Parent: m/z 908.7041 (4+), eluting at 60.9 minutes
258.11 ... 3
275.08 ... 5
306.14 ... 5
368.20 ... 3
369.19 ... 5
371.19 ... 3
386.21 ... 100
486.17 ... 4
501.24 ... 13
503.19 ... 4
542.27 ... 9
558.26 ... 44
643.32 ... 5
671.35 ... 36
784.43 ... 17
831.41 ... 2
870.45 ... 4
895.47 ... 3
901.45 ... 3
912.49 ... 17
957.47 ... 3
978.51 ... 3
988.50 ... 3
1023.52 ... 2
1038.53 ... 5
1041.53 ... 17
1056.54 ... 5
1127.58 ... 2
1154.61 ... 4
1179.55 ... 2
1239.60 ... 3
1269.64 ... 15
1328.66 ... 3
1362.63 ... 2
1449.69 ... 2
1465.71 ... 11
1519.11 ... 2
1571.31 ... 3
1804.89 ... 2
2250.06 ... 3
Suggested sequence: YAAVHTLNSVASNHPAAVTAC[+57.0215]NLDLEQLIGDPNR - confident
Modified residues: carbamidomethylation on C21
Mass error: +0.7 ppm
Matched intensity: 94%
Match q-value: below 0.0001
Fragment matches: 258.11 (internal-EQ), 275.08 (internal-C[+57.0215]N), 306.14 (b3), 368.20 (y3-18), 369.19 (y3-17), 371.19 (internal-LEQ), 386.21 (y3), 501.24 (y4), 503.19 (internal-C[+57.0215]NLD), 542.27 (b5), 558.26 (y5), 643.32 (b6), 671.35 (y6), 784.43 (y7), 870.45 (b8), 895.47 (y8-17), 912.49 (y8), 957.47 (b9), 988.50 (b20^2), 1023.52 (y9-18), 1038.53 (b10-18), 1041.53 (y9), 1056.54 (b10), 1127.58 (b11), 1154.61 (y10), 1239.60 (b24^2), 1269.64 (y11), 1328.66 (b13), 1465.71 (b14), 2250.06 (b22)

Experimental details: The biological material was derived from Schistosoma mansoni. Sample conditions: material: esophageal fragment; time: adult, 45 days after mouse infection. Digestion protease: trypsin.